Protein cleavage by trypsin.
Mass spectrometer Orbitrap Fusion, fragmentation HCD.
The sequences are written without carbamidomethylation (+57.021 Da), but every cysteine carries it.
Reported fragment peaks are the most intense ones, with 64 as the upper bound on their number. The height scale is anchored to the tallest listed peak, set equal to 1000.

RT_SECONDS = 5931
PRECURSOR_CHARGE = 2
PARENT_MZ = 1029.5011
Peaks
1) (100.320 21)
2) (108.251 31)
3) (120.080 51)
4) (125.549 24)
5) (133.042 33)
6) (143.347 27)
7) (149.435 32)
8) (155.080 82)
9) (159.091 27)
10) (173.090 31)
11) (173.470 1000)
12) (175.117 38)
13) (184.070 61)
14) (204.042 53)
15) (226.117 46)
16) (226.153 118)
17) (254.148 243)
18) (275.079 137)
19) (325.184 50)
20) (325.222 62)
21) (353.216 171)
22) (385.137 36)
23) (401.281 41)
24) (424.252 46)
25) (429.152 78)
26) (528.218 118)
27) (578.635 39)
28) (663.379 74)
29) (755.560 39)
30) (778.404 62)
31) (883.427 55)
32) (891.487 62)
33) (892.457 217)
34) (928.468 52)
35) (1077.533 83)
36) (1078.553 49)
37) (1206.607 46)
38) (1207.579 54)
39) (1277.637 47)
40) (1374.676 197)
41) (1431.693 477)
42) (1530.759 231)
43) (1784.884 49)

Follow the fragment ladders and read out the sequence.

For the precursor at m/z 1029.5011 in charge state 2+, the neutral mass is 2056.988 Da.

Beginning at water plus a proton (19.018), read the y ions from the C-terminus:
y1 175.117: +156.099 = R
y3 401.281: +226.164 = a mass that would fit L/I + L/I
y5 663.379: +262.098 = maybe D + F, or M + M; order not shown
y6 778.404: +115.025 = D
y7 891.487: +113.083 = L/I
y(n) 1206.607: +315.120 = maybe E + W; order not shown
y(n) 1277.637: +71.030 = A
y(n) 1374.676: +97.039 = P
y(n) 1431.693: +57.017 = G
y(n) 1530.759: +99.066 = V
Difference between MH+ and the last y ion: 527.24 = an unresolved gap

Series: b; read from: N-terminus; start: a proton (1.007):
b1 204.042: +203.035 = C(+57.02) with the terminal +43.01
b2 275.079: +71.037 = A
b4 429.152: +154.073 = maybe G + P; order not shown
b5 528.218: +99.066 = V

From these steps alone: [Carbamyl]-CA[154.073 Da]VVGPA[315.120 Da]LD[262.098 Da][226.164 Da]R. L is written for L/I.

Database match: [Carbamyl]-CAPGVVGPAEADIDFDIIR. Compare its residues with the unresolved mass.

154.073: PG, 154.074 by calculation
315.120: EAD, 315.107 by calculation
262.098: FD, 262.095 by calculation
226.164: II, 226.168 by calculation
The peptide's calculated mass is 2056.989 Da.

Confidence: 90%
Fragment ions: Imm-F (120.080) | Imm-C(cam) (133.042) | internal PG (155.080) | y1 (175.117) | b1 (204.042) | internal APG (226.117) | internal PGV (254.148) | b2 (275.079) | internal APGV (325.184) | internal PGVV (353.216) | y3 (401.281) | b4 (429.152) | b5 (528.218) | y5 (663.379) | y6 (778.404) | y7 (891.487) | y17++ (892.457) | y10 (1206.607) | y11 (1277.637) | y12 (1374.676) | y13 (1431.693) | y14 (1530.759)